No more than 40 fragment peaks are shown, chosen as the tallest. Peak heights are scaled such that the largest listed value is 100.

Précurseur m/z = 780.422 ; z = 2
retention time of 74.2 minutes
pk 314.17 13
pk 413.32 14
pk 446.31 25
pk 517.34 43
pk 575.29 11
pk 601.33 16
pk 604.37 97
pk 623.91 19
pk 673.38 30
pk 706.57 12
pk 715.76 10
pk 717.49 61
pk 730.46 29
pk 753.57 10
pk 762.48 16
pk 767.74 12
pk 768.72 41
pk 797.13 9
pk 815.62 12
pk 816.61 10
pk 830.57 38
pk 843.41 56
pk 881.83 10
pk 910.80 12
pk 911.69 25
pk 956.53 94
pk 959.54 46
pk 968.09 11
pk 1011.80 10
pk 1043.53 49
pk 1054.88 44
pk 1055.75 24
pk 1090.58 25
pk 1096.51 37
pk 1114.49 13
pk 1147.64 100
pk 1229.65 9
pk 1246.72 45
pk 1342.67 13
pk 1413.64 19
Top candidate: DVVVGMEIISADLAK [near certain, 99%]
Mods: none
Observed mass: 1558.829 Da
Explained peaks: 446.31 (y4), 517.34 (y5), 604.37 (y6), 717.49 (y7), 830.57 (y8), 959.54 (y9), 1090.58 (y10), 1147.64 (y11), 1246.72 (y12), 623.91 (y12++), 673.38 (y13++), 314.17 (b3), 413.32 (b4), 601.33 (b6), 730.46 (b7), 843.41 (b8), 956.53 (b9), 1043.53 (b10), 1114.49 (b11), 1229.65 (b12), 1342.67 (b13), 1413.64 (b14), 1096.51 (b11-H2O)

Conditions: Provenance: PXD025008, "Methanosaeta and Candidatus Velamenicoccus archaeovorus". Sample conditions: run type: fraction series; organism: Methanosaeta and Candidatus Velamenicoccus archaeovorus (enrichment culture); material: cells; medium: methanogenic medium with limonene as carbon source; extract: 10 000 S pellet (10kS cells); fraction: gel slice 01. Enzymatic digestion was performed using trypsin. Spectra were recorded on LTQ Orbitrap Velos using CID fragmentation. Fragments were measured at unit resolution, so match them within 0.5 m/z.